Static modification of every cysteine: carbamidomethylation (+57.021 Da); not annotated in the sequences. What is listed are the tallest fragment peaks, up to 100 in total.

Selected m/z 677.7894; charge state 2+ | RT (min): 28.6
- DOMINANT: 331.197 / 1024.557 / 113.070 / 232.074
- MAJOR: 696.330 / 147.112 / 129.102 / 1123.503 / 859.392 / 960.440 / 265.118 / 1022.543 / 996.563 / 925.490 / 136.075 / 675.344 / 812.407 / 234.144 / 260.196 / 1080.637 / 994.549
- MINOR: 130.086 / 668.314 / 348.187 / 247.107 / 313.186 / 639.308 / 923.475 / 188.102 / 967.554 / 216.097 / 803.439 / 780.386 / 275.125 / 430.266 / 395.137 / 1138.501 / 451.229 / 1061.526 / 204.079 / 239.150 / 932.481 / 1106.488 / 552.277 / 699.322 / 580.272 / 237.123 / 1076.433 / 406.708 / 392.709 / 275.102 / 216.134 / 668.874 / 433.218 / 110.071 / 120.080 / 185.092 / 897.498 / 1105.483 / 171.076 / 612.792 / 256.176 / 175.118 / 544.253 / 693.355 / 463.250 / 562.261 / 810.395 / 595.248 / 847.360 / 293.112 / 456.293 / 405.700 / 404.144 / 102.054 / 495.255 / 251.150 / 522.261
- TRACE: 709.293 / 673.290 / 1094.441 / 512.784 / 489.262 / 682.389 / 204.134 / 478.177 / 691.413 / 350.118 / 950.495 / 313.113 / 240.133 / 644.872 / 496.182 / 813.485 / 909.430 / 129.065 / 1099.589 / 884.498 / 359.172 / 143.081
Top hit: [+43.0058]-GMYTYGSGFNSK
P(correct): 75%
Close rivals: something unlisted [25%]
Fragment ions: 232.074: b(2) | 696.330: y(7) | 147.112: y(1) | 129.102: y(1)-H2O | 1123.503: y(10) | 859.392: y(8) | 960.440: y(9) | 136.075: Y immonium | 234.144: y(2) | 130.086: y(1)-NH3 | 348.187: y(3) | 639.308: y(6) | 395.137: b(3) | 204.079: a(2) | 1106.488: y(10)-H2O isotope | 552.277: y(5) | 216.134: y(2)-H2O | 120.080: F immonium | 1105.483: y(10)-H2O | 495.255: y(4) | 478.177: b(4)-H2O | 496.182: b(4)

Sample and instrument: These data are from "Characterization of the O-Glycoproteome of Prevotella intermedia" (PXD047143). Species sampled: Prevotella intermedia ATCC 25611 = DSM 20706. Recorded for this sample: strain: ATCC 25611. The digestion used trypsin. Instrument of acquisition: Orbitrap Fusion Lumos.